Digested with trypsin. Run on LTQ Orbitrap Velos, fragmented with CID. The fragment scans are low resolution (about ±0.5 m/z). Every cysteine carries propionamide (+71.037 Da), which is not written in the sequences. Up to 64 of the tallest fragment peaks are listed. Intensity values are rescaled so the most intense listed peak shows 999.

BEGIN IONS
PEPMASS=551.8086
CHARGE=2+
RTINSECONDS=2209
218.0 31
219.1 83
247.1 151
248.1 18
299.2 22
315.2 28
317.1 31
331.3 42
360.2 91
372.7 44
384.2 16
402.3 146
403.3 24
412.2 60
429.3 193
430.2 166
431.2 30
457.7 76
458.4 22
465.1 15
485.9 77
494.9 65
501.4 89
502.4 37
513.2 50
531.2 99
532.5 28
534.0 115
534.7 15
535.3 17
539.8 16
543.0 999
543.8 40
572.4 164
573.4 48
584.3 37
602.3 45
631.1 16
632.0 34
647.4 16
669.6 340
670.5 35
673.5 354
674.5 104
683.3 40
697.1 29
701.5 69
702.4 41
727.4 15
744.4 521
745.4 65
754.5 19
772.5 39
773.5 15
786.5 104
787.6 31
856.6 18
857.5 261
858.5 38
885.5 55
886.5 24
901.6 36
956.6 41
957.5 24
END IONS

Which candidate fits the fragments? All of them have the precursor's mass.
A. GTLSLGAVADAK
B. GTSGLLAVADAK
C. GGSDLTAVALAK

(C)

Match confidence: confident
What each peak is:
218.0: y2
299.2: b4-H2O
317.1: b4
331.3: y3
402.3: y4
403.3: y4 M+1
412.2: b5-H2O
430.2: b5
431.2: b5 M+1
494.9: y10²⁺
501.4: y5
502.4: y5 M+1
513.2: b6-H2O
531.2: b6
543.0: prec-H2O²⁺
572.4: y6
573.4: y6 M+1
584.3: b7-H2O
602.3: b7
673.5: y7
674.5: y7 M+1
683.3: b8-H2O
701.5: b8
702.4: b8 M+1
744.4: a9
772.5: b9
773.5: b9 M+1
786.5: y8
787.6: y8 M+1
857.5: a10
885.5: b10
886.5: b10 M+1
901.6: y9
956.6: b11
957.5: b11 M+1